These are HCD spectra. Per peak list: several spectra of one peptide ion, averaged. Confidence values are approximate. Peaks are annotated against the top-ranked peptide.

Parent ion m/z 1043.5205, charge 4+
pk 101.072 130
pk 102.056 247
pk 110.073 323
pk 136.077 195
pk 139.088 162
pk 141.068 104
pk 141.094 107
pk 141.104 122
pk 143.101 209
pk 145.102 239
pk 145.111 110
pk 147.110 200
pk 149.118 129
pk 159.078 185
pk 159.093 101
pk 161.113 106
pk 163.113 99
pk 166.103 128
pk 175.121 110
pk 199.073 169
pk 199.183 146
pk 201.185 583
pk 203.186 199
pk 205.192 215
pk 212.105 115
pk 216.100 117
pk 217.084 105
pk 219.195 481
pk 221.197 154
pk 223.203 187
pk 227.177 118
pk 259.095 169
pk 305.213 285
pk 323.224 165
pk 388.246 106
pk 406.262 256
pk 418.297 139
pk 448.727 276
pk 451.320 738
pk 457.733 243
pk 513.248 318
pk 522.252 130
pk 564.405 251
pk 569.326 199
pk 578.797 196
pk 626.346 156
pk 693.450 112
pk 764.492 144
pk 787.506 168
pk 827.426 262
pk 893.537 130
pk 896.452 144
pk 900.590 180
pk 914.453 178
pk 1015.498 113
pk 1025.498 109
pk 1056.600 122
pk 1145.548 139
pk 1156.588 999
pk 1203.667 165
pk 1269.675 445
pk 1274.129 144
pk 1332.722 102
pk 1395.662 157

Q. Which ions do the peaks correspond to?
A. 451.32 is y1+ +K(itraq8), 564.41 is y2+ +L, 693.45 is y3+ +E, 764.49 is y4+ +A, 893.54 is y5+ +E, 1056.60 is y6+ +Y, 1203.67 is y7+ +F, 1332.72 is y8+ +E, 1145.55 is y17++, 1274.13 is y20++ +GTV, 406.26 is b1+ +(itraq8)-T, 569.33 is b2+ +Y, 626.35 is b3+ +G, 827.43 is b5+ +SN, 914.45 is b6+ +S, 1156.59 is b8+ +EL, 1269.68 is b9+ +L, 896.45 is b6-H2O+, 1025.50 is b7-H2O+, 141.07 is GT-H2O internal, 159.08 is GT internal, 199.07 is SE-H2O internal, 199.18 is LL-CO internal, 217.08 is SE internal, 227.18 is LL internal, 102.06 is Imm-E, 110.07 is Imm-H, 136.08 is Imm-Y, 305.21 is tag ion

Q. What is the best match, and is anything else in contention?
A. (itraq8)-TYGSNSELLLGNAGTVSDLGEDFGHEFYEAELK(itraq8)
Probability: 99%